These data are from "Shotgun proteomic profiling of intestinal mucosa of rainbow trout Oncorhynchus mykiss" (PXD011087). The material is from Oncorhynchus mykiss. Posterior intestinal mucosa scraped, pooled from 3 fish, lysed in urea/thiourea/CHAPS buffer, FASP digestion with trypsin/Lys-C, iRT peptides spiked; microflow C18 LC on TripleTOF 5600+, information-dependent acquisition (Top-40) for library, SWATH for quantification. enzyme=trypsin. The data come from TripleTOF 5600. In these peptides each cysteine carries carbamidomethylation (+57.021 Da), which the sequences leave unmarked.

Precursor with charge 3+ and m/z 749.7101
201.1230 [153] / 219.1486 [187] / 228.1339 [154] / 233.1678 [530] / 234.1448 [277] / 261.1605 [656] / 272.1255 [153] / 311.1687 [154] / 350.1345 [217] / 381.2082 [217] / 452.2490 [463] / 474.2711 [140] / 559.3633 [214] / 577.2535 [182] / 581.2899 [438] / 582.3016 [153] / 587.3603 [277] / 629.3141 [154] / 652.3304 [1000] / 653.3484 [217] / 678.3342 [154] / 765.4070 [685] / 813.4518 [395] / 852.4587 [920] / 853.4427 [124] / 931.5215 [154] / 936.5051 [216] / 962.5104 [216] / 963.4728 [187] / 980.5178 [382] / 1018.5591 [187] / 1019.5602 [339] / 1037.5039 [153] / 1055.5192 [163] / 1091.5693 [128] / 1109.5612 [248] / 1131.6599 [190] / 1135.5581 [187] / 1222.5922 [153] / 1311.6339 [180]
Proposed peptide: LFVGGLSFDTTEQSLAEAFSK (confidence 0.99)
Modifications: none
Elemental formula: C102H155N23O34
Calculated mass: 2246.1107 Da
Precursor error: -1.0 ppm
Bond coverage: 13 of 20
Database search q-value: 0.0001
Neutral mass: 2246.108 Da
Stretches of unproven order: L1-F2, V3-G5, S7-D9, S20-K21
Interpreted peaks:
234.1448	y2+
381.2082	y3+
452.2490	y4+
581.2899	y5+
652.3304	y6+
765.4070	y7+
852.4587	y8+
980.5178	y9+
1109.5612	y10+
1311.6339	y12+
261.1605	b2+
474.2711	b5+
587.3603	b6+
962.5104	y9-H2O+
963.4728	y9-NH3+
233.1678	a2+
559.3633	a6+
201.1230	int(LS)
228.1339	int(GGL)
272.1255	int(AEA)
350.1345	int(SFD)